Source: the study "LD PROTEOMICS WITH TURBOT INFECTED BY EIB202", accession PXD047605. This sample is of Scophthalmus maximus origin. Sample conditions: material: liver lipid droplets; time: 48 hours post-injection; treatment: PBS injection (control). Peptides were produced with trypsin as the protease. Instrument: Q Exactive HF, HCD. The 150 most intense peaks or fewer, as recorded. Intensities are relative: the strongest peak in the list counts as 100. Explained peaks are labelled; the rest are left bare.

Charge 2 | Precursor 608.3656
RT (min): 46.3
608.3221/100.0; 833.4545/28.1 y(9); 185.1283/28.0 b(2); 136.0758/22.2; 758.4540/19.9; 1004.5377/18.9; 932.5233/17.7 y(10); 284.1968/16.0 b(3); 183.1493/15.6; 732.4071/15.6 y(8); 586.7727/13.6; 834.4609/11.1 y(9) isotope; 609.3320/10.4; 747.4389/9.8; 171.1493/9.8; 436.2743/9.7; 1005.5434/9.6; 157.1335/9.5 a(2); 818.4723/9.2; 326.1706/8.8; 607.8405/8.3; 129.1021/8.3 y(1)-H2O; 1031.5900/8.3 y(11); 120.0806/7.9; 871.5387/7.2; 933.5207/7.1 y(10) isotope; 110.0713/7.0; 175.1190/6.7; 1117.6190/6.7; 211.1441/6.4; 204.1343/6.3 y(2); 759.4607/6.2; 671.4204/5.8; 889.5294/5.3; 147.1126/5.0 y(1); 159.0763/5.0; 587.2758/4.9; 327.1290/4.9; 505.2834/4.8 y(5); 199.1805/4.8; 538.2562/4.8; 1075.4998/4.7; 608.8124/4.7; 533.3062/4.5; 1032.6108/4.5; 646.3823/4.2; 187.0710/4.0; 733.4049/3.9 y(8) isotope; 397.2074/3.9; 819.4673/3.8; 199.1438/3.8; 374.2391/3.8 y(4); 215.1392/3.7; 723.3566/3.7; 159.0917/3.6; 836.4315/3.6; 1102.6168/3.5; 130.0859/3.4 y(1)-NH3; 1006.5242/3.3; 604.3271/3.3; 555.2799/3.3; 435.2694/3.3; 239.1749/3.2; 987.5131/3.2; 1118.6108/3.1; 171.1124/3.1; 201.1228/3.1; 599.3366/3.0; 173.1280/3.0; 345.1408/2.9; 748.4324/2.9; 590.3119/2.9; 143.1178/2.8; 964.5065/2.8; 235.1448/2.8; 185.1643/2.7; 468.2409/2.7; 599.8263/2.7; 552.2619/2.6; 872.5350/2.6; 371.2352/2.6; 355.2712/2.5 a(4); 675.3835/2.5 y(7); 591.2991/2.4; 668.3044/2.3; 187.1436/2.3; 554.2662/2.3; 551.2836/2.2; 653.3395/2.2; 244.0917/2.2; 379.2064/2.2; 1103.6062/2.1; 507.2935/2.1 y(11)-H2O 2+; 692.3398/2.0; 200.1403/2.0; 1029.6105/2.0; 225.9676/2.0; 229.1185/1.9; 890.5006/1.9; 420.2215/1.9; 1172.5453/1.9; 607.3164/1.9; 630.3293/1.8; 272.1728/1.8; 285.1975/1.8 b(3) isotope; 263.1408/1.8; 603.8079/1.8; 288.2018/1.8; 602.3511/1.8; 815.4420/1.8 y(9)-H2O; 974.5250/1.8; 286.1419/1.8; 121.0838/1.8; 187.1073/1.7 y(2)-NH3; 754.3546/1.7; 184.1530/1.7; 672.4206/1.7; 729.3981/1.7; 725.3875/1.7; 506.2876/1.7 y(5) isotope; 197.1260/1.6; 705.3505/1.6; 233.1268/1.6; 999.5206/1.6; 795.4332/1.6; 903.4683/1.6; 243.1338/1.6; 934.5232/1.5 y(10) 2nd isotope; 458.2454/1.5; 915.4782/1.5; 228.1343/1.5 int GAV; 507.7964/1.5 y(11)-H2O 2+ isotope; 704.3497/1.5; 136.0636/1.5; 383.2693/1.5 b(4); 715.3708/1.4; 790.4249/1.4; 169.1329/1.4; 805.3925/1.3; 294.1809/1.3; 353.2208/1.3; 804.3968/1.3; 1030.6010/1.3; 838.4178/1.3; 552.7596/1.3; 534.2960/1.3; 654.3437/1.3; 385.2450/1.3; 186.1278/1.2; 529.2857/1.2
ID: IAVVTGAVMGIGK (prob. 0.90)
Calculated mass: 1214.7057 Da
Precursor error: +9.0 ppm
Share of listed intensity explained: 26%
Source protein: 15-hydroxyprostaglandin dehydrogenase [NAD(+)] (zgc:56585, A0A2U9B7U9)
Protein's organism: Scophthalmus maximus